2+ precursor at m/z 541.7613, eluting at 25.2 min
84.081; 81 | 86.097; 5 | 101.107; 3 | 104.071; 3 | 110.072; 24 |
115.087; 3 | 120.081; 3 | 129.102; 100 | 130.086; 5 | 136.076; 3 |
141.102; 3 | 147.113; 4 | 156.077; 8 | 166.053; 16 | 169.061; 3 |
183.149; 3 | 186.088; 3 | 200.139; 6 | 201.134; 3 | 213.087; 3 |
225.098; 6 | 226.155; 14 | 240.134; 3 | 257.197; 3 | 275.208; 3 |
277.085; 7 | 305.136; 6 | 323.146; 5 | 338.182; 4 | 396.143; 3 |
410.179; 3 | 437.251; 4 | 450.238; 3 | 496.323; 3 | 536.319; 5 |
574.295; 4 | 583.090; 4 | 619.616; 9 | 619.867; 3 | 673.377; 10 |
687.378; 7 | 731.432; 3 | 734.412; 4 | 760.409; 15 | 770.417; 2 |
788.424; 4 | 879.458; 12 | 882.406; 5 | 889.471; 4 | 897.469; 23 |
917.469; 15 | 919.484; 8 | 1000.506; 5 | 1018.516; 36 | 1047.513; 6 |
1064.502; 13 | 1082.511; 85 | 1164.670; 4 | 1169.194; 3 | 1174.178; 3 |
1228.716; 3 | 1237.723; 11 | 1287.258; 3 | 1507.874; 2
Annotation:
166.053	y1 +M(+15.99)
396.143	y3 +TE
574.295	b5
687.378	b6 +L
788.424	b7 +T
917.469	b8 +E
277.085	y2-H2O
770.417	b7-H2O
889.471	a8
1082.511	p
84.081	K-NH3 immonium
86.097	L/I immonium
101.107	K immonium
Suggested sequence: SSRDKLTEM(+15.99)
How sure: very likely
Modified residues: oxidation on M9
Chemical formula: C42H75N13O18S
Monoisotopic mass: 1081.5074 Da
Mass error: +0.6 ppm
Matched intensity: 36%
Cleavages seen: 4 of 8
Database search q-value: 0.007
Precursor neutral mass: 1081.508 Da
Order taken from the database: S1-K5
Another precursor seems to contribute: GQHSHVVRY, charge 2, m/z 541.78; its peaks: b2 186.088, b3 323.146, y2 338.182, b4 410.179, y3 437.251, y4 536.319, y5 673.377, y6 760.409, y7 897.469

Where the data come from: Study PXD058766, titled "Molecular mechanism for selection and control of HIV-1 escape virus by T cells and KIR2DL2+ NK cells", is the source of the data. Species in the dataset: Homo sapiens and Human immunodeficiency virus 1. Experimental condition: strain: CD4.221-C*12:02; material: B lymphoblastoid cells; treatment: HIV-1 NL4-3 PolV472A infection; genotype: virus Pol V472A mutant; time: 3 days post infection; extract: HLA class I peptides (W6/32 immunoprecipitation); fraction: even fraction pool. The workflow contained no protease digestion step. Recorded on Q Exactive HF.